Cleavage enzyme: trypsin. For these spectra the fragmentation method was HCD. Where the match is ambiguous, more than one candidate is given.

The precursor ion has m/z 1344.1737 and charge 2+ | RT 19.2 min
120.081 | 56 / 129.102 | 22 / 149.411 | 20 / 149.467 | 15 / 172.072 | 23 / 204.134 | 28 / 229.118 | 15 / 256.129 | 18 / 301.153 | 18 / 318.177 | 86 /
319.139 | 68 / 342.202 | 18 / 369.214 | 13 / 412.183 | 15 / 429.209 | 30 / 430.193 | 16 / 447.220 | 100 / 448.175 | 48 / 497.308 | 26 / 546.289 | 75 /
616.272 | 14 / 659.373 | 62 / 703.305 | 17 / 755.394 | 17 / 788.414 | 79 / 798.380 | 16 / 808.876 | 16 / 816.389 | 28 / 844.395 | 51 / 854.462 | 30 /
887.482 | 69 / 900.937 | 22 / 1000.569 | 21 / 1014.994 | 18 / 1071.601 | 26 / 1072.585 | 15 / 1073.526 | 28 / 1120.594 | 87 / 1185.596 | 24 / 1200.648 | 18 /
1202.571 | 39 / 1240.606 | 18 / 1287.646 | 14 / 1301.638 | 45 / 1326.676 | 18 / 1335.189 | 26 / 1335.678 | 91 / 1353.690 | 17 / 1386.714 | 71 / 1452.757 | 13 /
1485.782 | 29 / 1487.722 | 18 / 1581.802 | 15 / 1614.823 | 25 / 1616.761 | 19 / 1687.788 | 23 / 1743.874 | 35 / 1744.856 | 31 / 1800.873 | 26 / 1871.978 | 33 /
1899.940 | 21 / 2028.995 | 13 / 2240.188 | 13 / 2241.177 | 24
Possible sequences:
#1 NGFEPASLKEEVGEEAIVELVENGK - 99%
Mods: none; Precursor error: -0.3 ppm; Bonds covered: 20 of 24; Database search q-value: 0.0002; Residues the ladder does not order: N1-G2, P5-A6, G13-E14, G24-K25
Peak annotations: imm(F) (120.08), y1-18 (129.10), b2 (172.07), y2 (204.13), internal-EV (229.12), internal-PAS (256.13), y3-17 (301.15), y3 (318.18), b3 (319.14), internal-IVE (342.20), internal-PASL (369.21), y4-18 (429.21), y4-17 (430.19), y4 (447.22), internal-PASLK (497.31), y5 (546.29), b6 (616.27), y6 (659.37), b7 (703.31), y7 (788.41), b8-18 (798.38), b15^2 (808.88), b8 (816.39), b16^2 (844.40), y8 (887.48), b17^2 (900.94), y9 (1000.57), b19^2 (1014.99), y10 (1071.60), b10 (1073.53), y21^2 (1120.59), b22^2 (1185.60), y11 (1200.65), b11 (1202.57), b12 (1301.64), y13 (1386.71), y14 (1485.78), y15 (1614.82), b15 (1616.76), b16 (1687.79), y16 (1743.87), b17 (1800.87), y17 (1871.98), b18 (1899.94), b19 (2029.00), y21 (2240.19), y21 M+1 (2241.18)